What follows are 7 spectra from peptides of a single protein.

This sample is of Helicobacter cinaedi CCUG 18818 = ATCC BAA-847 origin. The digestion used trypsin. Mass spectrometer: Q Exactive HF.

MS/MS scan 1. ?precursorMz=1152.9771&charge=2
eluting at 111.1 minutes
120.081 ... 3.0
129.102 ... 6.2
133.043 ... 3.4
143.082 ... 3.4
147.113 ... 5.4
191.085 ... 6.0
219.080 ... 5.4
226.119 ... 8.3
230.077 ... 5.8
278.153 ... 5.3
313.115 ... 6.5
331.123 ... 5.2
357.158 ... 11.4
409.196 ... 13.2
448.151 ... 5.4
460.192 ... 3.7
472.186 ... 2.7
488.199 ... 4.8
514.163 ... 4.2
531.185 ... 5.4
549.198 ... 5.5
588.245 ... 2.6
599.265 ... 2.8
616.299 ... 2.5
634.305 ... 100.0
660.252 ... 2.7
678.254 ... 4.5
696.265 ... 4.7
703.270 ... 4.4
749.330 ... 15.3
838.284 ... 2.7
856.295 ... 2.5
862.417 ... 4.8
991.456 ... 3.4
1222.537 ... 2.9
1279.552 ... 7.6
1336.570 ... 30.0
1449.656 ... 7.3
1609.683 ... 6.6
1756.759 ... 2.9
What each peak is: 634.305: y5, 1336.570: y12, 749.330: y6, 409.196: y3, 357.158: int. PQM, 226.119: int. PQ, 1279.552: y11, 1449.656: y13, 1609.683: y14, 313.115: int. NDT-H2O, 129.102: y1-H2O, 191.085: a2, 230.077: int. ND, 549.198: b5, 448.151: b4, 147.113: y1, 219.080: b2, 531.185: b5-H2O, 278.153: y2, 331.123: int. NDT, 862.417: y7, 488.199: int. PQMM, 696.265: b6, 678.254: b6-H2O, 991.456: y8, 133.043: imm(C(cam)), 120.081: imm(F), 1756.759: y15, 1222.537: y10, 472.186: int. DPQM, 838.284: b7-H2O, 856.295: b7
Best match: SMNDTFC[Carbamidomethyl]IGGAC[Carbamidomethyl]EIDPQMMK - firm

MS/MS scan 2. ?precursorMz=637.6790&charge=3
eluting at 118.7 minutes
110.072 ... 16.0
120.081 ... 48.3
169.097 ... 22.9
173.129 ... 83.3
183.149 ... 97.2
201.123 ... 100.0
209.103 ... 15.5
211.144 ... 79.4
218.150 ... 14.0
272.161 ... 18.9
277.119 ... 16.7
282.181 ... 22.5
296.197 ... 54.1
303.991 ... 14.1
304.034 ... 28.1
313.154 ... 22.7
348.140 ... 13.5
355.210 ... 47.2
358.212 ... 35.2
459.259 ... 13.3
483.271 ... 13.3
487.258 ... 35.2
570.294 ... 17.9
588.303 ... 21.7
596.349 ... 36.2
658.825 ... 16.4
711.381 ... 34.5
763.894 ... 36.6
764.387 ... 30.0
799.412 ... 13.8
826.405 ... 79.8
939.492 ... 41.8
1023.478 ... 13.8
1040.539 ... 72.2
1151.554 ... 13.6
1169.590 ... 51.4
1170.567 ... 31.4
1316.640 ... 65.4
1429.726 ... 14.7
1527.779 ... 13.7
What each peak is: 201.123: b2, 183.149: int. PL-CO, 173.129: a2, 826.405: y7, 211.144: int. PL, 1040.539: y9, 1316.640: y11, 296.197: b3-H2O, 1169.590: y10, 120.081: imm(F), 355.210: y3, 939.492: y8, 763.894: y13++, 596.349: y5, 487.258: int. PLFE, 358.212: int. PLF, 711.381: y6, 169.097: int. AP, 282.181: int. IAP, 588.303: int. PLFET, 272.161: int. SIA, 277.119: int. FE, 658.825: y11++, 110.072: imm(H), 209.103: int. HA, 1429.726: y12, 218.150: y2, 799.412: y14++, 1151.554: y10-H2O, 483.271: y4
Best match: ISIAPLFETIDDLQHAK - firm

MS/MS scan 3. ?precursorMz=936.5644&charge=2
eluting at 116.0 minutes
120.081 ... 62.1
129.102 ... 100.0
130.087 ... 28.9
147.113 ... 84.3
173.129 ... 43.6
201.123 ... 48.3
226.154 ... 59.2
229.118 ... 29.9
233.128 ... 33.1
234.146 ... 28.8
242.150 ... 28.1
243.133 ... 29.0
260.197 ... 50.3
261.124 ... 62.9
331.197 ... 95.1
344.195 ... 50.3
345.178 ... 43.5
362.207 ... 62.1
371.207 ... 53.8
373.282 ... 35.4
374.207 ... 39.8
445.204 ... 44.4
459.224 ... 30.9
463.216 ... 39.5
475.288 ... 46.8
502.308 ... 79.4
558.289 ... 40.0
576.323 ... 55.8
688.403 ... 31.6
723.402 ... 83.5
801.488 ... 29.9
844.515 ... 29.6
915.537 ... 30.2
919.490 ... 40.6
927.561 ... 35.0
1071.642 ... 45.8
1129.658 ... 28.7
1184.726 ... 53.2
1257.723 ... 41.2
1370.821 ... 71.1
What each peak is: 129.102: y1-H2O, 147.113: y1, 502.308: b4, 261.124: int. PY, 226.154: b2, 371.207: b3-H2O, 1184.726: y10, 260.197: y2, 201.123: int. LS, 1071.642: y9, 173.129: int. LS-CO, 1257.723: b11, 374.207: int. PYL, 373.282: y3, 927.561: precursor-H2O++, 233.128: int. PY-CO, 688.403: b6, 915.537: b8, 801.488: b7, 844.515: y7, 243.133: int. IE, 130.087: y1-NH3, 1129.658: b10, 242.150: int. QI
Best match: KPYLSVLNLTQIELIK - firm

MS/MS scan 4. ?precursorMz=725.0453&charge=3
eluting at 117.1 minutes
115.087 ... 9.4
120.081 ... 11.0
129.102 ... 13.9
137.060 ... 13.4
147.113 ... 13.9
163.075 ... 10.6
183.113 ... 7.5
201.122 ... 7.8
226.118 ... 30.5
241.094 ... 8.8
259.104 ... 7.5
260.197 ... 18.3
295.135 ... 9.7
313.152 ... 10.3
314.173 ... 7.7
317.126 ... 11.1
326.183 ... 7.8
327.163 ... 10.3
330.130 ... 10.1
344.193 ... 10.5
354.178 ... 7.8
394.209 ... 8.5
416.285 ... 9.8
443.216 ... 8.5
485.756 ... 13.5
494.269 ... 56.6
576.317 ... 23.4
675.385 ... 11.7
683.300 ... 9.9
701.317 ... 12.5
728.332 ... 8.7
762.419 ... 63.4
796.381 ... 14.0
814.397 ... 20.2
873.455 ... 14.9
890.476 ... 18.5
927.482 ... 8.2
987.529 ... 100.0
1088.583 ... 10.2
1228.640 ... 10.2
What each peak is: 987.529: y9, 762.419: y7, 494.269: y9++, 226.118: int. PQ, 576.317: y5, 814.397: b9, 890.476: y8, 260.197: y2, 873.455: y8-NH3, 796.381: b9-H2O, 147.113: y1, 129.102: y1-H2O, 485.756: y9-NH3++, 701.317: b8, 675.385: y6, 317.126: int. VC[Carbamidomethyl]G, 313.152: int. PQS, 1228.640: y12-H2O, 1088.583: y10, 330.130: int. EEA, 683.300: b8-H2O, 416.285: y4, 241.094: b4-H2O, 443.216: int. LEEA, 927.482: b10, 201.122: int. SL, 354.178: b5-H2O, 314.173: int. EAL, 259.104: b4, 183.113: int. SL-H2O
Best match: GGGSLEEALLSATPQSVC[Carbamidomethyl]GVLK - firm

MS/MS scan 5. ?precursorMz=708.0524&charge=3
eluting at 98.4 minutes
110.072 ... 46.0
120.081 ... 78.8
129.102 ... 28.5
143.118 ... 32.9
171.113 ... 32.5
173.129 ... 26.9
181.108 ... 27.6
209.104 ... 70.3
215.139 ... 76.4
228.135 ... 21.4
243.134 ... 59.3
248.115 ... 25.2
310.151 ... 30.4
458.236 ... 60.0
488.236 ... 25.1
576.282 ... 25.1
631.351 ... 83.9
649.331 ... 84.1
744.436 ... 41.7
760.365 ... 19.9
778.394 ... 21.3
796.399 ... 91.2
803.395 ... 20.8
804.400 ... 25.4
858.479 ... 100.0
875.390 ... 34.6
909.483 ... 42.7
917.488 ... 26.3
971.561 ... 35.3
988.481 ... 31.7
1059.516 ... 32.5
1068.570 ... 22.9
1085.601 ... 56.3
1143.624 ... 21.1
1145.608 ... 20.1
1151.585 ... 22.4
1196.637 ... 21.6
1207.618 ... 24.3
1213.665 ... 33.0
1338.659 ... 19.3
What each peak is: 858.479: y8, 796.399: b7, 649.331: b6, 631.351: y6, 120.081: imm(F), 215.139: int. IE-CO, 209.104: b2, 243.134: int. IE, 1085.601: y10, 110.072: imm(H), 909.483: b8, 744.436: y7, 971.561: y9, 1213.665: y11, 143.118: int. LG-CO, 171.113: int. LG, 310.151: b3, 129.102: y1-H2O, 181.108: a2, 1068.570: y10-NH3, 1151.585: b10, 1196.637: y11-NH3, 228.135: int. NL, 778.394: b7-H2O
Best match: HATPIEFIQNLNLGSRPSK - firm

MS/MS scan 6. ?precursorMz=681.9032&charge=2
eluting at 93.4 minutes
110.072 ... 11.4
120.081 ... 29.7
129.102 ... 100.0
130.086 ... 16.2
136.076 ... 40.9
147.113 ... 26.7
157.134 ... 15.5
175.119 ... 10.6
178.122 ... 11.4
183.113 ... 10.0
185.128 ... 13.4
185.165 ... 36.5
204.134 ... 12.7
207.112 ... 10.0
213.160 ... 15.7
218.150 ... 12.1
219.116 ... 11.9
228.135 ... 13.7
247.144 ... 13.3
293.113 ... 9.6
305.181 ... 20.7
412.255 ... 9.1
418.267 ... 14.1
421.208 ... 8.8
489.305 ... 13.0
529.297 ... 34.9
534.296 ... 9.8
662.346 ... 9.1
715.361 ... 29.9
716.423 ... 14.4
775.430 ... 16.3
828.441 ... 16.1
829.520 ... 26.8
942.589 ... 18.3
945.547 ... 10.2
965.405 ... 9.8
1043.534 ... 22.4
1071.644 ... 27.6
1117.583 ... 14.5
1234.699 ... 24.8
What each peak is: 129.102: y1-H2O, 136.076: imm(Y), 1071.644: y10, 829.520: y8, 147.113: y1, 1234.699: y11, 305.181: y3, 942.589: y9, 130.086: y1-NH3, 716.423: y7, 418.267: y4, 489.305: y5, 218.150: y2, 945.547: b8, 534.296: b4, 412.255: int. LNLA, 421.208: b3
Best match: KYEILNLALSAK - firm

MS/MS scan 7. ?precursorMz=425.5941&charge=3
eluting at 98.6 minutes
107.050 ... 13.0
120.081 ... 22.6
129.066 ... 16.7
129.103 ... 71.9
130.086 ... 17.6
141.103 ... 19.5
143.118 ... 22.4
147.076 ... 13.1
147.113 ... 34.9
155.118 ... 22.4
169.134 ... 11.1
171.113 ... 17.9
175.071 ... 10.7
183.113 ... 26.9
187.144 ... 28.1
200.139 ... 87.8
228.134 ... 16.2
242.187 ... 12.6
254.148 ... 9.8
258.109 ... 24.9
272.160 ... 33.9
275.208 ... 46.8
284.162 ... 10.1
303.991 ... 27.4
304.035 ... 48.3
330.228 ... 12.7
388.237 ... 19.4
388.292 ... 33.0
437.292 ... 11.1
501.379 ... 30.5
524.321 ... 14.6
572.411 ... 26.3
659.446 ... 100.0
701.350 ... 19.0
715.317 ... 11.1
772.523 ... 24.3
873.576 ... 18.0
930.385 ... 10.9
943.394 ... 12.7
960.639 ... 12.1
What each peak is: 659.446: y6, 200.139: a2, 129.103: y1-H2O, 275.208: y2, 147.113: y1, 272.160: int. ISA, 388.292: y3, 501.379: y4, 572.411: y5, 772.523: y7, 873.576: y8, 130.086: y1-NH3, 228.134: b2, 524.321: y10++, 147.076: int. SS-CO, 330.228: y6++, 242.187: int. LK, 437.292: y8++, 175.071: int. SS, 254.148: int. ISA-H2O
Best match: NLSSTISALLKK - firm

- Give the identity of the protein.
  Phosphoenolpyruvate carboxylase (ppc, A0AAI8QHA9).

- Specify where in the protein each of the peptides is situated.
  KYEILNLALSAK (427-438), ISIAPLFETIDDLQHAK (517-533), GGGSLEEALLSATPQSVCGVLK (609-630), NLSSTISALLKK (651-662), SMNDTFCIGGACEIDPQMMK (663-682), HATPIEFIQNLNLGSRPSK (711-729), KPYLSVLNLTQIELIK (857-872).

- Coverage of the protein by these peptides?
  They account for 118 of the protein's 905 residues (13%).